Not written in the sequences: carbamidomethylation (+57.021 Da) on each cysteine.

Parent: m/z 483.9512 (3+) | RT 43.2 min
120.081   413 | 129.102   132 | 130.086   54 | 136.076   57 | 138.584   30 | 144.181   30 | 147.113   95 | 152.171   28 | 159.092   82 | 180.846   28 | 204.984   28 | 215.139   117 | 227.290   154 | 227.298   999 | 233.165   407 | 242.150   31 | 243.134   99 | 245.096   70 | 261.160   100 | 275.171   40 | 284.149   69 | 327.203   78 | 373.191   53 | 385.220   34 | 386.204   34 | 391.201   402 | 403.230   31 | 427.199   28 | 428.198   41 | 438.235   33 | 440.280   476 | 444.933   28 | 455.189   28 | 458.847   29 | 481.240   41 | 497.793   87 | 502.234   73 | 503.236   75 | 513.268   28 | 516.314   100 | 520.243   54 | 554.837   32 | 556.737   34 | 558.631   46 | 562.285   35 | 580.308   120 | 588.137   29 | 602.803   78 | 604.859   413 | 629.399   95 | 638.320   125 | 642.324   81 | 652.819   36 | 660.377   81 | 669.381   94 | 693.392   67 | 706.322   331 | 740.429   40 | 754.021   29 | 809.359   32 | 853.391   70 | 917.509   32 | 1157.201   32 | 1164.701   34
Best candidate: LTHEVLQLIQQK [90%]
Chemical formula: C65H112N18O19
Monoisotopic mass: 1448.8351 Da
Precursor error: -2.3 ppm
Cleavages seen: 9 of 11
Protein: Hemicentin-1 (HMCN1, Q96RW7)
Protein positions: 152-163
Taxon: Homo sapiens
Neutral mass: 1448.832 Da
Residues the ladder does not order: L1-T2, H3-E4
Fragment matches:
120.081   413 = ? | 129.102   132 = y1-H2O | 130.086   54 = y1-NH3 | 136.076   57 = ? | 138.584   30 = ? | 144.181   30 = ? | 147.113   95 = y1 | 152.171   28 = ? | 159.092   82 = ? | 180.846   28 = ? | 204.984   28 = ? | 215.139   117 = b2 | 227.290   154 = ? | 227.298   999 = ? | 233.165   407 = ? | 242.150   31 = ? | 243.134   99 = ? | 245.096   70 = ? | 261.160   100 = ? | 275.171   40 = y2 | 284.149   69 = ? | 327.203   78 = ? | 373.191   53 = ? | 385.220   34 = y3-H2O | 386.204   34 = y3-NH3 | 391.201   402 = ? | 403.230   31 = y3 | 427.199   28 = ? | 428.198   41 = ? | 438.235   33 = ? | 440.280   476 = ? | 444.933   28 = ? | 455.189   28 = ? | 458.847   29 = ? | 481.240   41 = b4 | 497.793   87 = ? | 502.234   73 = ? | 503.236   75 = ? | 513.268   28 = ? | 516.314   100 = y4 | 520.243   54 = ? | 554.837   32 = ? | 556.737   34 = ? | 558.631   46 = ? | 562.285   35 = ? | 580.308   120 = b5 | 588.137   29 = ? | 602.803   78 = ? | 604.859   413 = ? | 629.399   95 = y5 | 638.320   125 = ? | 642.324   81 = ? | 652.819   36 = ? | 660.377   81 = ? | 669.381   94 = ? | 693.392   67 = b6 | 706.322   331 = ? | 740.429   40 = y6-NH3 | 754.021   29 = ? | 809.359   32 = ? | 853.391   70 = ? | 917.509   32 = b8-NH3 | 1157.201   32 = ? | 1164.701   34 = ?

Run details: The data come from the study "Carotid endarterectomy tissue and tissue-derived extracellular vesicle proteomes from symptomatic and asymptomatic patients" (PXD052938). Material from Homo sapiens was analysed. Digestion of the proteins employed trypsin. The measurements used Orbitrap Exploris 480 as the mass spectrometer and HCD for fragmentation.